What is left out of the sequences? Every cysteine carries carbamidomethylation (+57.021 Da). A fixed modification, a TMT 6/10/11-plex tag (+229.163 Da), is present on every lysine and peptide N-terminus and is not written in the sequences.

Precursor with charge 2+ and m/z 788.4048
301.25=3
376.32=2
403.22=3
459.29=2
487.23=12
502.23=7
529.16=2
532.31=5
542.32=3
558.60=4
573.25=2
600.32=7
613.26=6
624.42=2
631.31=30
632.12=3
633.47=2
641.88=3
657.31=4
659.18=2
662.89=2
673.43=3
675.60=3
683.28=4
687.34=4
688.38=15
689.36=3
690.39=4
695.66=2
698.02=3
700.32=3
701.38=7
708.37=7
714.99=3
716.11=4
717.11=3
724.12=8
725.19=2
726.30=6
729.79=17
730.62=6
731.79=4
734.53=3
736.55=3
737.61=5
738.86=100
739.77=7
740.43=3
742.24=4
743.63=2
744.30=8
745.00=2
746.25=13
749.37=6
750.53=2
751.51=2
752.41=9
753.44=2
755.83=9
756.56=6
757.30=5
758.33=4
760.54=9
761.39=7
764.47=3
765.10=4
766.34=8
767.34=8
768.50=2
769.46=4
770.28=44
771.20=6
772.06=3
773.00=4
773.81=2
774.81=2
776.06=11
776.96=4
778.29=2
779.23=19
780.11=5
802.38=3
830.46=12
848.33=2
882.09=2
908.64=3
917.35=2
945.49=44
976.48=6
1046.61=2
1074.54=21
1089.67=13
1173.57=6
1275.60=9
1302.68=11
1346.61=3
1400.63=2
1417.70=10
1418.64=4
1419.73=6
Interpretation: AGELTEDEVERV
Assignment confidence: firm
Formula: C63[13C]4H111N16[15N]O26; Precursor error: -2.6 ppm; Matched intensity: 34%; Backbone bonds with an ion: 10 of 11; Observed mass: 1574.795 Da; Termini: one end was not made by the enzyme; Stretches of unproven order: G2-E3
Labelled peaks:
mz,ion
403.22,y_3
502.23,y_4
631.31,y_5
746.25,y_6
976.48,y_8
1089.67,y_9
1275.60,y_11
301.25,b_1
487.23,b_3
600.32,b_4
701.38,b_5
830.46,b_6
945.49,b_7
1074.54,b_8
1173.57,b_9
1302.68,b_10
729.79,b_11++
459.29,a_3
673.43,a_5
779.23,precursor-H2O++
632.12,y_5 13C

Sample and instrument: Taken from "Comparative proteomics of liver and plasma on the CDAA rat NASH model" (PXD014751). The sample was obtained from Rattus norvegicus. The sample: strain: Han Wistar (RjHan:WI); time: 12 weeks on diet; diet: CDAA and CSAA animals mixed in one TMT plex. Cleavage enzyme: trypsin. How were the spectra acquired? On Orbitrap Fusion Lumos, using CID. Fragments were measured at unit resolution, so match them within 0.5 m/z.